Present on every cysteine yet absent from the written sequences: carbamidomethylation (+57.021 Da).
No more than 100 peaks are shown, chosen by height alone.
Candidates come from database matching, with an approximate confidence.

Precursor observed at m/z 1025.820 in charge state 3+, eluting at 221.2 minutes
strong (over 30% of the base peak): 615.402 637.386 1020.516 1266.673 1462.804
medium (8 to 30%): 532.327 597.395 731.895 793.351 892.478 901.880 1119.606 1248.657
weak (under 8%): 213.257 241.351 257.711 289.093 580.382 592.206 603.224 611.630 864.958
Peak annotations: y4 = 532.327; y7 = 892.478; y8 = 1020.516; y9 = 1119.606; y10 = 1266.673; y12 = 1462.804; y12^2 = 731.895; b7 = 793.351; y10-H2O = 1248.657; b5-NH3 = 592.206
Candidates, best first:
* QAMDYIAAACQQDFPVFVQCLSMILR - 0.90
Chemical formula: C135H211N35O39S4; Matched intensity: 50%; Cleavages seen: 7 of 25; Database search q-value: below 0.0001; From protein: Importin N-terminal domain-containing protein (imb-1, Q9BIB8); Location: 26-51; Precursor neutral mass: 3074.438 Da

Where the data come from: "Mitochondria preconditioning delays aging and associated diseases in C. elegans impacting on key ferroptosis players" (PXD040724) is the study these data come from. The sample derives from Caenorhabditis elegans. The proteins underwent trypsin digestion. Instrument | Q Exactive.